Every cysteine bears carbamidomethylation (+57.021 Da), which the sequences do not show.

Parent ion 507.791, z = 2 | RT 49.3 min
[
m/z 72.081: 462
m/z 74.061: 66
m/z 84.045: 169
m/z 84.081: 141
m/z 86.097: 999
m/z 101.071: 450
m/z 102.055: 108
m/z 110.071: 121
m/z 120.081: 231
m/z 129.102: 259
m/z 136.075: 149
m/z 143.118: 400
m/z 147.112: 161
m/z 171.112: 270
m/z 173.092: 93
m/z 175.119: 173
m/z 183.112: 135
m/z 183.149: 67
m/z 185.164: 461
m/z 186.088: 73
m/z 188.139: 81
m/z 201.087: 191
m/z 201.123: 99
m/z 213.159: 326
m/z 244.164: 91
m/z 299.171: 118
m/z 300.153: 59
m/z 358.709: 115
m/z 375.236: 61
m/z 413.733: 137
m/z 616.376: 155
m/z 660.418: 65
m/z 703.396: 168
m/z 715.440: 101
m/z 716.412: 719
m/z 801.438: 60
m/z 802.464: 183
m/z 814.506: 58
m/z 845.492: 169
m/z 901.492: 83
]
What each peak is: 175.119: y1 +R, 375.236: y3 +SI, 716.412: y6 +PIM, 358.709: y6++, 901.492: y8 +GQ, 171.112: b2 +IG, 299.171: b3 +Q, 413.733: y7-H2O++, 143.118: a2, 84.045: imm Q-NH3, 86.097: imm L/I, 101.071: imm Q
Suggested sequence: IGQPIMSIR - 99%
Chemical formula: C44H79N13O12S
Theoretical neutral mass: 1013.5692 Da
Backbone bonds with an ion: 5 of 8
Protein match: Large ribosomal subunit protein uL16 (100120189, A0A7M7GGK3)
Position in protein: 131-139
Observed mass: 1013.567 Da

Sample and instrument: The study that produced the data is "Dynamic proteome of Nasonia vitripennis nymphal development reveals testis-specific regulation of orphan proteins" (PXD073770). Organism of origin: Nasonia vitripennis. The digest was prepared with trypsin. Acquisition instrument: Q Exactive HF.